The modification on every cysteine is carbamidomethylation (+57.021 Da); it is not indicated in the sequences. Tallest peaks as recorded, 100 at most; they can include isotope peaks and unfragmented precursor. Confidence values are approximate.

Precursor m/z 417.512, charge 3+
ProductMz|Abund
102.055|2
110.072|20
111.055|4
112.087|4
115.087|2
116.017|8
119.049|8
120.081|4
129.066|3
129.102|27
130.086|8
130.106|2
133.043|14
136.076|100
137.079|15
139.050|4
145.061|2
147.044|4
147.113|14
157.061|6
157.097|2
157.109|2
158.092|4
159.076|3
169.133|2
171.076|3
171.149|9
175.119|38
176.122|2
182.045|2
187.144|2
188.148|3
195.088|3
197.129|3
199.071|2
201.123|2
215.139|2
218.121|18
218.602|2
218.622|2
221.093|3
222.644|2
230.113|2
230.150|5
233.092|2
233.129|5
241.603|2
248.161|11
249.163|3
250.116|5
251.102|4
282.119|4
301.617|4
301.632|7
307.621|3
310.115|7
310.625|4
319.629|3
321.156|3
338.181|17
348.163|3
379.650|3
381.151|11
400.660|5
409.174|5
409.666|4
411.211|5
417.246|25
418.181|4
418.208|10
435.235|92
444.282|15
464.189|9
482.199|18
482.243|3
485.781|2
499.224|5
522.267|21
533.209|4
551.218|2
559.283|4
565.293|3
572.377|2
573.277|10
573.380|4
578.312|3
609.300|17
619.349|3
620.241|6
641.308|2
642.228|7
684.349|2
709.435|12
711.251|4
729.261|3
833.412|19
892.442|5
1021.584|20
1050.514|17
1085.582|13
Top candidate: N(deam)GHATCSSPYR
How sure: 98%
Runners-up: -
Modified residues: deamidation on N1
Molecular formula: C50H75N17O19S
Theoretical neutral mass: 1249.5146 Da
Intensity explained: 51%
Backbone bonds with an ion: 8 of 10
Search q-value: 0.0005
Protein match: Sushi repeat-containing protein SRPX (srpx.L, A0A974DMJ7)
Organism: Xenopus laevis
Fragment matches: imm. H 110.072; imm. R-NH3 112.087; imm. C(cam) 133.043; imm. Y 136.076; imm. Y 13C 137.079; a2 145.061; y1-H2O 157.109; y1-NH3 158.092; y1 175.119; y1 13C 176.122; int. GH 195.088; y3^2 218.121; y3^2 13C 218.622; b5-NH3^2 233.092; b5^2 241.603; a3 282.119; b3 310.115; y2-NH3 321.156; y2 338.181; b4 381.151; y3 435.235; b5-H2O 464.189; b5 482.199; y4 522.267; y5 609.300; b6 642.228; b7-H2O 711.251; b7 729.261

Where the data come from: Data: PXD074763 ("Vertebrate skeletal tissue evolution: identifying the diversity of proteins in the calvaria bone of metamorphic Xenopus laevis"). The sample analysed here came from Xenopus laevis. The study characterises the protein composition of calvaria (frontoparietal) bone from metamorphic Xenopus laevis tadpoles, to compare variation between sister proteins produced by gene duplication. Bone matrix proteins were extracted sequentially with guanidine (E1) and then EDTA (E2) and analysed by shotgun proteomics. Stage NF60 calvaria cleaned with collagenase/trypsin and dried, chondroitinase-treated, then extracted sequentially with 4 M guanidine (E1) and 0.5 M EDTA (E2). SP3 cleanup and trypsin digestion, reversed-phase nanoLC on UltiMate 3000 with Q Exactive HF-X, HCD. Conditions of this sample: material: calvaria bone (frontoparietal); time: stage NF60 (metamorphic tadpole). The digestion used trypsin. The experiment used Q Exactive HF-X as its mass spectrometer. Charge deconvolution was applied to those fragments whose charge was readable.